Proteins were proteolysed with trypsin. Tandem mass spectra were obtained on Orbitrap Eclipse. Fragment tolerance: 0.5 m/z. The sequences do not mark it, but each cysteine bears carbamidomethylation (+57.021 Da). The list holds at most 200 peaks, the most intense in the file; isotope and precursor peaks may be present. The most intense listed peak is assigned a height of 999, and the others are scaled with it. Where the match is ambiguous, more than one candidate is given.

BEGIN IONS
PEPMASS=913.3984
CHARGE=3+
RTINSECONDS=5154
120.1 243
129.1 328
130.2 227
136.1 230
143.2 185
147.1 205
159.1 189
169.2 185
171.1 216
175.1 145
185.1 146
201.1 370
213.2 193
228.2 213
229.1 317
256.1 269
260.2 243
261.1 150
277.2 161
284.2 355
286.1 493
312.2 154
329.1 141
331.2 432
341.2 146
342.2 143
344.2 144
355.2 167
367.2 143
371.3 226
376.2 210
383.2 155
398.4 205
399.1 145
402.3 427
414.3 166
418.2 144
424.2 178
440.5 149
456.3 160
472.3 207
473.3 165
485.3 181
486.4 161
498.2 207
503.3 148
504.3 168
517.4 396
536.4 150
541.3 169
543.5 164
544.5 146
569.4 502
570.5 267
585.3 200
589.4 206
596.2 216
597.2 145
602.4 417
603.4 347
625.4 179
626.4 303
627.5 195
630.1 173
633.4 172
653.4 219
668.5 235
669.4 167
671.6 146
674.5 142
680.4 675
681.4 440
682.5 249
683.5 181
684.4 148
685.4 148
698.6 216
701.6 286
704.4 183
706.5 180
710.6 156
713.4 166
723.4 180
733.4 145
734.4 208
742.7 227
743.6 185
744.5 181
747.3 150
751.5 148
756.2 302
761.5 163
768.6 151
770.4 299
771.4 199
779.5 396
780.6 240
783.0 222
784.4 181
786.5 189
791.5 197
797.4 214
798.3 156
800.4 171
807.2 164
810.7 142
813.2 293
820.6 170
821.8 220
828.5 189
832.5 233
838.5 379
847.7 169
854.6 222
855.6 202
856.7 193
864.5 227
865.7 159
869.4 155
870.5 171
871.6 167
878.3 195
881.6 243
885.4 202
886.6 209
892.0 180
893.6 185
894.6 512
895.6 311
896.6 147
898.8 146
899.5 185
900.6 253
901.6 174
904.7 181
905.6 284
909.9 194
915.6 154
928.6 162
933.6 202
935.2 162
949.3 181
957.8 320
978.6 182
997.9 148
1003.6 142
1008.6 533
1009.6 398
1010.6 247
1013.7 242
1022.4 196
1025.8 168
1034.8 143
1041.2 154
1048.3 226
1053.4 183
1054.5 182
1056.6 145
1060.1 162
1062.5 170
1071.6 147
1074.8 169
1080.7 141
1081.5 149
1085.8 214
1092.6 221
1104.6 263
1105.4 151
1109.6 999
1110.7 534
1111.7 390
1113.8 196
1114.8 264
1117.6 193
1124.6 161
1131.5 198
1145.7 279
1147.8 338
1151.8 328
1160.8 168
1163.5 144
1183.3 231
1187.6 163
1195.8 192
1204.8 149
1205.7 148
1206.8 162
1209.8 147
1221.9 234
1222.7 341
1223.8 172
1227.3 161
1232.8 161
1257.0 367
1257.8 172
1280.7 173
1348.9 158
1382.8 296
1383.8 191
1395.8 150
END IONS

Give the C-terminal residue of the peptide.
Lysine, K.

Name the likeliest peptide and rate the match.
VADPWGGSYM[Oxidation]M[Oxidation]ECLTNDVYDAALK
Assignment confidence: 99%

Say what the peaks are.
147.1 y1, 260.2 y2, 331.2 y3, 402.3 y4, 517.4 y5, 680.4 y6, 779.5 y7, 894.6 y8, 1008.6 y9, 1109.6 y10, 1222.7 y11, 1382.8 y12, 756.2 y13++, 1085.8 y19++, 171.1 b2, 286.1 b3, 383.2 b4, 569.4 b5, 626.4 b6, 770.4 b8, 933.6 b9, 129.1 y1-H2O, 1204.8 b21++ or y11-H2O, 136.1 immonium Y, 159.1 immonium W, 780.6 y7 isotope, 895.6 y8 isotope, 1009.6 y9 isotope, 1110.7 y10 isotope, 1223.8 y11 isotope, 1383.8 y12 isotope

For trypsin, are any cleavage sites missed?
No missed cleavages.